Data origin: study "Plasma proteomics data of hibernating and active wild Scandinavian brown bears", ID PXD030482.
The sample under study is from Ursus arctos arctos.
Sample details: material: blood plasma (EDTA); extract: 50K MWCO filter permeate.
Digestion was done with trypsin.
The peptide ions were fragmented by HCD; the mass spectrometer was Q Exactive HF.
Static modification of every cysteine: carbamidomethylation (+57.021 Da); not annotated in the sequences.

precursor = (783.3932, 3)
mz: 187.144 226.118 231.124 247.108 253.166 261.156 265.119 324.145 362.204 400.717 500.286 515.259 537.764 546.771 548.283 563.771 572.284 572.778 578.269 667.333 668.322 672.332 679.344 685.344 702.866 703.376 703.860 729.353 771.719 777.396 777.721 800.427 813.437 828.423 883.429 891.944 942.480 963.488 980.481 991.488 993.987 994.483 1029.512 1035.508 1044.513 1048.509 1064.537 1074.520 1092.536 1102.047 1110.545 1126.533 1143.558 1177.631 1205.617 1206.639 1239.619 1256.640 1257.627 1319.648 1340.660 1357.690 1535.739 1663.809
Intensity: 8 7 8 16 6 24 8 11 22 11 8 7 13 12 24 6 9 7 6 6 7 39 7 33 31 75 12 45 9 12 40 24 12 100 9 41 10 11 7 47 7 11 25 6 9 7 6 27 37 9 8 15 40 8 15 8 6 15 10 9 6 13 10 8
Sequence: LRTEGDGVYTLNSEKHWTNK - 0.99
Chemical formula: C102H158N30O34
Monoisotopic mass: 2347.1557 Da
Precursor error: +0.9 ppm
Bonds covered: 14 of 19
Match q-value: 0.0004
Ion assignments:
m/z 261.156: y2+
m/z 362.204: y3+
m/z 548.283: y4+
m/z 685.344: y5+
m/z 813.437: y6+
m/z 942.480: y7+
m/z 1029.512: y8+
m/z 515.259: y8++
m/z 1143.558: y9+
m/z 572.284: y9++
m/z 1256.640: y10+
m/z 1357.690: y11+
m/z 679.344: y11++
m/z 500.286: b4+
m/z 672.332: b6+
m/z 729.353: b7+
m/z 828.423: b8+
m/z 991.488: b9+
m/z 1092.536: b10+
m/z 546.771: b10++
m/z 1205.617: b11+
m/z 1535.739: b14+
m/z 993.987: b17++
m/z 1044.513: b18++
m/z 667.333: y5-H2O+
m/z 668.322: y5-NH3+
m/z 1126.533: y9-NH3+
m/z 563.771: y9-NH3++
m/z 1239.619: y10-NH3+
m/z 1340.660: y11-NH3+
m/z 253.166: b2-NH3+
m/z 1074.520: b10-H2O+
m/z 537.764: b10-H2O++
m/z 891.944: b16-H2O++
m/z 1035.508: b18-H2O++
m/z 800.427: a8+
m/z 963.488: a9+
m/z 1064.537: a10+
m/z 1177.631: a11+
m/z 777.396: parent-H2O+++
m/z 777.721: parent-NH3+++
m/z 247.108: internal YT-H2O
m/z 265.119: internal YT
m/z 324.145: internal HW
m/z 994.483: b17++ isotope